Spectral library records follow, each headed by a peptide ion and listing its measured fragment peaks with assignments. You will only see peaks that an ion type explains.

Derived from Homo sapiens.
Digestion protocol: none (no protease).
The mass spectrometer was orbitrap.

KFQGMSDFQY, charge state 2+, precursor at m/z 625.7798
Masse 101.072, Int. 19 = immonium Q
Masse 104.054, Int. 2 = immonium M
Masse 120.081, Int. 100 = immonium F
Masse 136.076, Int. 36 = immonium Y
Masse 182.082, Int. 38 = y1+
Masse 189.069, Int. 1 = internal GM
Masse 276.135, Int. 11 = internal FQ
Masse 276.169, Int. 3 = b2+
Masse 292.129, Int. 13 = y2-H2O+
Masse 293.112, Int. 15 = y2-NH3+
Masse 310.140, Int. 2 = y2+
Masse 317.128, Int. 1 = internal QGM
Masse 350.136, Int. 2 = internal SDF
Masse 386.217, Int. 4 = b3-H2O+
Masse 404.230, Int. 6 = b3+
Masse 440.183, Int. 2 = y3-NH3+
Masse 461.256, Int. 2 = b4+
Masse 592.294, Int. 6 = b5+
Masse 679.329, Int. 3 = b6+
Masse 776.339, Int. 3 = b7-H2O+
Masse 777.327, Int. 3 = b7-NH3+
Masse 794.348, Int. 52 = b7+
Masse 924.396, Int. 2 = b8-NH3+
Masse 941.421, Int. 8 = b8+
Masse 1069.485, Int. 2 = b9+
P(correct): 99%

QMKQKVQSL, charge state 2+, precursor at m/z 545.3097
Masse 84.044, Int. 43 = immonium Q-NH3
Masse 84.082, Int. 100 = immonium K-NH3
Masse 86.097, Int. 62 = immonium L/I
Masse 101.072, Int. 56 = a1+
Masse 104.053, Int. 8 = immonium M
Masse 132.103, Int. 64 = y1+
Masse 216.099, Int. 15 = internal QS
Masse 219.135, Int. 88 = y2+
Masse 228.135, Int. 33 = internal VQ
Masse 232.112, Int. 35 = a2+
Masse 242.096, Int. 32 = b2-H2O+
Masse 257.162, Int. 19 = internal KQ
Masse 260.106, Int. 13 = b2+
Masse 329.182, Int. 53 = y3-H2O+
Masse 330.166, Int. 8 = y3-NH3+
Masse 347.193, Int. 25 = y3+
Masse 356.232, Int. 22 = internal QKV
Masse 370.193, Int. 12 = b3-H2O+
Masse 371.177, Int. 9 = b3-NH3+
Masse 470.759, Int. 8 = b8-H2O++
Masse 471.250, Int. 14 = b8-NH3++
Masse 498.254, Int. 10 = b4-H2O+
Masse 499.233, Int. 32 = b4-NH3+
Masse 516.263, Int. 17 = b4+
Masse 574.355, Int. 44 = y5+
Masse 626.341, Int. 11 = b5-H2O+
Masse 627.330, Int. 25 = b5-NH3+
Masse 685.393, Int. 14 = y6-NH3+
Masse 702.420, Int. 32 = y6+
Masse 725.418, Int. 21 = b6-H2O+
Masse 726.399, Int. 34 = b6-NH3+
Masse 830.513, Int. 84 = y7+
Masse 853.469, Int. 47 = b7-H2O+
Masse 854.452, Int. 13 = b7-NH3+
P(correct): 99%

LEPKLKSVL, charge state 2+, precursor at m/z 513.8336
Masse 72.081, Int. 26 = immonium V
Masse 84.045, Int. 4 = immonium E-H2O
Masse 84.082, Int. 15 = immonium K-NH3
Masse 86.097, Int. 90 = immonium L/I
Masse 102.055, Int. 11 = immonium E
Masse 132.102, Int. 11 = y1+
Masse 159.113, Int. 4 = internal SV-CO
Masse 187.108, Int. 5 = internal SV
Masse 215.140, Int. 74 = a2+
Masse 226.155, Int. 15 = internal PK
Masse 231.171, Int. 2 = y2+
Masse 242.187, Int. 5 = internal KL
Masse 243.134, Int. 38 = b2+
Masse 339.240, Int. 8 = internal PKL
Masse 428.287, Int. 2 = y4-H2O+
Masse 446.297, Int. 7 = y4+
Masse 448.285, Int. 3 = b8++
Masse 467.333, Int. 8 = internal PKLK
Masse 554.367, Int. 4 = internal PKLKS
Masse 559.382, Int. 15 = y5+
Masse 653.433, Int. 36 = internal PKLKSV
Masse 687.476, Int. 10 = y6+
Masse 784.528, Int. 100 = y7+
P(correct): 99%

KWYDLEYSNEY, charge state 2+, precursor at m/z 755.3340
Masse 136.076, Int. 100 = immonium Y
Masse 159.092, Int. 10 = immonium W
Masse 182.082, Int. 47 = y1+
Masse 202.083, Int. 17 = internal SN
Masse 216.100, Int. 9 = internal NE-CO
Masse 226.083, Int. 13 = internal NE-H2O
Masse 229.119, Int. 4 = internal DL
Masse 243.135, Int. 3 = internal LE
Masse 244.094, Int. 20 = internal NE
Masse 287.187, Int. 3 = a2+
Masse 293.113, Int. 45 = y2-H2O+
Masse 298.155, Int. 7 = b2-NH3+
Masse 311.123, Int. 3 = y2+
Masse 315.183, Int. 6 = b2+
Masse 331.128, Int. 15 = internal SNE
Masse 358.161, Int. 9 = internal DLE
Masse 408.143, Int. 3 = y3-NH3+
Masse 450.248, Int. 3 = a3+
Masse 465.175, Int. 5 = internal WYD
Masse 478.246, Int. 10 = b3+
Masse 494.188, Int. 7 = y4-H2O+
Masse 495.175, Int. 3 = y4-NH3+
Masse 521.226, Int. 9 = internal YDLE
Masse 575.266, Int. 4 = b4-H2O+
Masse 593.271, Int. 10 = b4+
Masse 658.233, Int. 4 = y5-NH3+
Masse 678.362, Int. 7 = a5+
Masse 706.357, Int. 17 = b5+
Masse 807.401, Int. 7 = a6+
Masse 817.388, Int. 4 = b6-H2O+
Masse 835.400, Int. 51 = b6+
Masse 970.471, Int. 5 = a7+
Masse 998.470, Int. 21 = b7+
Masse 1085.492, Int. 11 = b8+
Masse 1182.510, Int. 3 = b9-NH3+
Masse 1199.531, Int. 18 = b9+
Masse 1328.581, Int. 4 = b10+
P(correct): 99%

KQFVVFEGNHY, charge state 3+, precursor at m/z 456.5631
Masse 72.082, Int. 94 = immonium V
Masse 84.045, Int. 10 = immonium E-H2O
Masse 84.081, Int. 45 = immonium K-NH3
Masse 87.056, Int. 15 = immonium N
Masse 102.056, Int. 12 = immonium E
Masse 110.072, Int. 28 = immonium H
Masse 120.081, Int. 100 = immonium F
Masse 136.076, Int. 48 = immonium Y
Masse 182.082, Int. 39 = y1+
Masse 319.141, Int. 19 = y2+
Masse 375.202, Int. 8 = internal QFV
Masse 490.203, Int. 14 = y4+
Masse 503.301, Int. 26 = b4+
Masse 601.236, Int. 12 = y5-H2O+
Masse 602.365, Int. 14 = b5+
Masse 619.244, Int. 7 = y5+
Masse 766.312, Int. 9 = y6+
P(correct): 99%

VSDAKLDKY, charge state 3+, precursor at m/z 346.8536
Masse 72.080, Int. 100 = immonium V
Masse 84.081, Int. 17 = immonium K-NH3
Masse 86.097, Int. 16 = immonium L/I
Masse 88.040, Int. 4 = immonium D
Masse 136.075, Int. 48 = immonium Y
Masse 159.113, Int. 5 = a2+
Masse 175.071, Int. 8 = internal SD-CO
Masse 182.081, Int. 18 = y1+
Masse 200.139, Int. 6 = internal AK
Masse 203.066, Int. 12 = internal SD
Masse 244.129, Int. 4 = internal DK
Masse 274.101, Int. 2 = internal SDA
Masse 310.174, Int. 7 = y2+
Masse 333.692, Int. 2 = y5++
Masse 357.210, Int. 6 = internal KLD
Masse 360.702, Int. 2 = y6-NH3++
Masse 425.201, Int. 4 = y3+
Masse 428.251, Int. 6 = internal DAKL
Masse 461.241, Int. 2 = y8-H2O++
Masse 461.732, Int. 4 = y8-NH3++
Masse 538.287, Int. 10 = y4+
Masse 666.377, Int. 6 = y5+
Masse 737.414, Int. 21 = y6+
Masse 852.441, Int. 4 = y7+
Masse 939.481, Int. 14 = y8+
P(correct): 99%